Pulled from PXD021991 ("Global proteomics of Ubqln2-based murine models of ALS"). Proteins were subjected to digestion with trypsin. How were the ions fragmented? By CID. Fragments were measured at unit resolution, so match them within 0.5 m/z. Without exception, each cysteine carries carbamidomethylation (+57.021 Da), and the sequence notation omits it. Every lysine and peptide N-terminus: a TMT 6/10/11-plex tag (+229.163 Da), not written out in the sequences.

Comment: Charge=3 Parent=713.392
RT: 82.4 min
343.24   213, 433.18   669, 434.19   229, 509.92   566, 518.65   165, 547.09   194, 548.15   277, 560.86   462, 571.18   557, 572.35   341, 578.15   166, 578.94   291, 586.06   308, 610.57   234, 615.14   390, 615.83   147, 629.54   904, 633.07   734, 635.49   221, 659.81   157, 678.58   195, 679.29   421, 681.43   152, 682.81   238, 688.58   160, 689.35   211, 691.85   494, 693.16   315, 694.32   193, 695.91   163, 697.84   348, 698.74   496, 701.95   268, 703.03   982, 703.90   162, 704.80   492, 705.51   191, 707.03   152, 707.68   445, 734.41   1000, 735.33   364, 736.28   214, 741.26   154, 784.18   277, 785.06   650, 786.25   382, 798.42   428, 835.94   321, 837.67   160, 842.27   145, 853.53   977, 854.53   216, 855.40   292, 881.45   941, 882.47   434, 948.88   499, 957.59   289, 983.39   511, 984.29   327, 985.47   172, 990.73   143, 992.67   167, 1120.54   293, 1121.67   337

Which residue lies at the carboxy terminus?
K (lysine).

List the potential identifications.
LIDANVQHHFWDGK
Estimated confidence: almost certain, 99%

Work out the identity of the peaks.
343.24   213 b1, 433.18   669 y2, 434.19   229 y2 M+1, 509.92   566 y6^2+, 518.65   165 ?, 547.09   194 ?, 548.15   277 y3, 560.86   462 b8^2+, 571.18   557 b3, 572.35   341 ?, 578.15   166 y7^2+, 578.94   291 ?, 586.06   308 ?, 610.57   234 ?, 615.14   390 ?, 615.83   147 ?, 629.54   904 b9^2+, 633.07   734 ?, 635.49   221 ?, 659.81   157 ?, 678.58   195 ?, 679.29   421 ?, 681.43   152 ?, 682.81   238 ?, 688.58   160 ?, 689.35   211 ?, 691.85   494 y9^2+, 693.16   315 ?, 694.32   193 ?, 695.91   163 ?, 697.84   348 ?, 698.74   496 ?, 701.95   268 ?, 703.03   982 b10^2+, 703.90   162 ?, 704.80   492 ?, 705.51   191 ?, 707.03   152 ?, 707.68   445 precursor-H2O^3+, 734.41   1000 y4, 735.33   364 y4 M+1, 736.28   214 ?, 741.26   154 ?, 784.18   277 y11^2+, 785.06   650 ?, 786.25   382 ?, 798.42   428 ?, 835.94   321 ?, 837.67   160 ?, 842.27   145 y12^2+, 853.53   977 b12^2+, 854.53   216 ?, 855.40   292 b6, 881.45   941 y5, 882.47   434 y5 M+1, 948.88   499 ?, 957.59   289 ?, 983.39   511 b7, 984.29   327 b7 M+1, 985.47   172 ?, 990.73   143 ?, 992.67   167 ?, 1120.54   293 b8, 1121.67   337 ?

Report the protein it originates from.
Scrapie-responsive protein 1 (Scrg1, O88745, Mus musculus), residues 50 to 63.